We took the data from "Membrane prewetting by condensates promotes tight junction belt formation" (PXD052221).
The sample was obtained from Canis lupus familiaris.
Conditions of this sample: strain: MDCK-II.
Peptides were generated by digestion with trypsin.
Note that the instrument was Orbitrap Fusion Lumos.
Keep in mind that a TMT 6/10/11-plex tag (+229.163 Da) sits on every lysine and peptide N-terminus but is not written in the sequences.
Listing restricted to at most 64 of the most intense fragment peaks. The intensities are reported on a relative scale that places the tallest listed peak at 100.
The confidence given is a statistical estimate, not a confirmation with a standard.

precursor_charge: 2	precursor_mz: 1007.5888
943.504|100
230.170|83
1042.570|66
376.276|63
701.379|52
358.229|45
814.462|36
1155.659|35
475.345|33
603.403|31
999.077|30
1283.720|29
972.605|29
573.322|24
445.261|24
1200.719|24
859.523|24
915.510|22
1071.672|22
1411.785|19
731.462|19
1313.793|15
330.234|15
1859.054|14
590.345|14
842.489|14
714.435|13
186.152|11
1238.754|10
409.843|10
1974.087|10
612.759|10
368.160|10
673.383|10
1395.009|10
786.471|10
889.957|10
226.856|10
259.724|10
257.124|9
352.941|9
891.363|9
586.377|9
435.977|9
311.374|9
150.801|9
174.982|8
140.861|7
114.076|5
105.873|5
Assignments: 943.504: b6, 230.170: intact tag, 1042.570: b7, 376.276: y1, 701.379: b4, 358.229: b1, 814.462: b5, 1155.659: b8, 475.345: y2, 603.403: y3, 999.077: prec-NH3^2, 1283.720: b9, 972.605: y6, 573.322: b3, 445.261: b2, 1200.719: y8, 859.523: y5, 915.510: a6, 1071.672: y7, 1411.785: b10, 731.462: y4, 1313.793: y9, 330.234: a1, 842.489: y5-NH3, 714.435: y4-NH3, 673.383: a4, 786.471: a5, 257.124: int. QQ, 586.377: y3-NH3
ID: QSQQLEVLQQQVK - confident, 99%
PTMs: only the fixed ones | Calculated monoisotopic mass: 2013.1624 Da | Precursor mass error: +0.3 ppm | Share of listed intensity explained: 82% | Source protein: Retinoic acid induced 14 (RAI14, A0A8C0LXK3) | Neutral mass: 2013.163 Da | Order not shown by the fragments: none